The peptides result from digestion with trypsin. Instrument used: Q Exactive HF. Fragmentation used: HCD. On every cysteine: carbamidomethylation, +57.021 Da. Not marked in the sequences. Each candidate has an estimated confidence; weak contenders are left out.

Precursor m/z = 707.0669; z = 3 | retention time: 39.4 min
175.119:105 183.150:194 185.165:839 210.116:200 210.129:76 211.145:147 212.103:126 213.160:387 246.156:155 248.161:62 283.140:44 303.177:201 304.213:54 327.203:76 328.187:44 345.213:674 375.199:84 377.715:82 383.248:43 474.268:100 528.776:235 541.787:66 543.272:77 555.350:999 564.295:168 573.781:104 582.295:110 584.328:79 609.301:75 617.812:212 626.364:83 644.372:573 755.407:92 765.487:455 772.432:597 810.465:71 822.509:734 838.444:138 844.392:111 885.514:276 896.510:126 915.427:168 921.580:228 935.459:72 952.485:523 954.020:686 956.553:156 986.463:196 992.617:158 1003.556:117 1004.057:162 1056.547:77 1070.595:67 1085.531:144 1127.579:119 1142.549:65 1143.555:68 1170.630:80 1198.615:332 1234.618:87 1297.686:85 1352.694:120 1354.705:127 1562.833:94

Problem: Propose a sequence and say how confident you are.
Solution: IVDTANRTNAAAVGPIPLPTK (99%)

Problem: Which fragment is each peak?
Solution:
183.150 → PI-CO internal
185.165 → a2
211.145 → PI internal
213.160 → b2
248.161 → y2
327.203 → y3-H2O
328.187 → b3
345.213 → y3
383.248 → y7^2
528.776 → b10^2
555.350 → y5
564.295 → b11^2
765.487 → y7
810.465 → y16^2
822.509 → y8
896.510 → y18^2
921.580 → y9
954.020 → y19^2
992.617 → y10
1003.556 → y20^2
1004.057 → y20^2+i
1056.547 → b10
1127.579 → b11
1170.630 → a12
1198.615 → b12
1297.686 → b13
1354.705 → b14